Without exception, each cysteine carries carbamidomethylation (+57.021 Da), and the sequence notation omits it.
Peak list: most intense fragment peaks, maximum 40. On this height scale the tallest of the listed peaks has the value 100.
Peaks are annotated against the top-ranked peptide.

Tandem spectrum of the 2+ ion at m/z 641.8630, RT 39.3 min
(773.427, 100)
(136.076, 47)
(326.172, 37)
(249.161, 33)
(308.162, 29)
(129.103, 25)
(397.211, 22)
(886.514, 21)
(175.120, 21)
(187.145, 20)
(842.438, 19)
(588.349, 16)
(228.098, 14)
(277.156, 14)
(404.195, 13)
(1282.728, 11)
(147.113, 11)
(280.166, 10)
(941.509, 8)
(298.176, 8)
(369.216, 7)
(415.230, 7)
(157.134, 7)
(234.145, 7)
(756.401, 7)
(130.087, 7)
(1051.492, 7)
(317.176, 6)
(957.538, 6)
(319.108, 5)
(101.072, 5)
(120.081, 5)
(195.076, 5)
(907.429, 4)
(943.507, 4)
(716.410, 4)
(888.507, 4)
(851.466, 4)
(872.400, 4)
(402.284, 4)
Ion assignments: 101.072 Imm-Q, 175.120 y(1), 195.076 b(2)-H2O, 298.176 a(3), 308.162 b(3)-H2O, 326.172 b(3), 369.216 a(4), 397.211 b(4), 402.284 y(3), 588.349 y(5), 716.410 y(6), 756.401 y(7)-NH3, 773.427 y(7), 886.514 y(8)
Possible peptides:
- [-17.0265]-QTLAIGQGEVKR	99%
Mods: cyclisation to pyroglutamate on the N-terminus
Formula: C55H95N17O18
Calculated mass: 1281.7041 Da
Precursor error: +5.7 ppm
Bond coverage: 7 of 11
From protein: Bifunctional purine biosynthesis protein PurH (purH, A0A0B7GX43)
Order not fixed by the main ion series: Q1-L3, G8-E9, V10-K11

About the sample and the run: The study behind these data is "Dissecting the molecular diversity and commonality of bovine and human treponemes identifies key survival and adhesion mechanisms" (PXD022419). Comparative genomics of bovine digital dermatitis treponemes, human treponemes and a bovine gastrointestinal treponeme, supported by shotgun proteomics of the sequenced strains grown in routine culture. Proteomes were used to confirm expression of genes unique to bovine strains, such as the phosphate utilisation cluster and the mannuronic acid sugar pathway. The sample: material: cell pellet. Digestion: trypsin. Spectra from Q Exactive.